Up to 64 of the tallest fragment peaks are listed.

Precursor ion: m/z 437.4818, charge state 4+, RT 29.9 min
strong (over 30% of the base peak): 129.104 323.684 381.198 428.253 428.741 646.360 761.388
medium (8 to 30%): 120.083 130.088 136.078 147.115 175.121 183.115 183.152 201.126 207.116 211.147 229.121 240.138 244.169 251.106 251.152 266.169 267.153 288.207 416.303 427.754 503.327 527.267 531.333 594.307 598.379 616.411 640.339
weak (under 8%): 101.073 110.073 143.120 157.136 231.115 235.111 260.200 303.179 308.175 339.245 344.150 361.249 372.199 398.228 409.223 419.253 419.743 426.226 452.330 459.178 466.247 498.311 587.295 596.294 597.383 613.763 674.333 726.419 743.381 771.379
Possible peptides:
- KPILPTN(-17.03)DETQTNHR (unlikely, 25%)
- KPILPTNDETQ(-17.03)TNHR (unlikely, 10%)
- something unlisted (likely, 65%)
The peaks do not settle the modification site.
Labelled peaks, taking the likeliest candidate: 101.073 = imm Q | 110.073 = imm H | 175.121 = y1 | 339.245 = b3 | 426.226 = y3 | 452.330 = b4

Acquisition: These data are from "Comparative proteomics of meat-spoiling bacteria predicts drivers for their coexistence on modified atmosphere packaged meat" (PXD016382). Digestion: trypsin. Mass spectrometer Q Exactive HF-X, fragmentation HCD.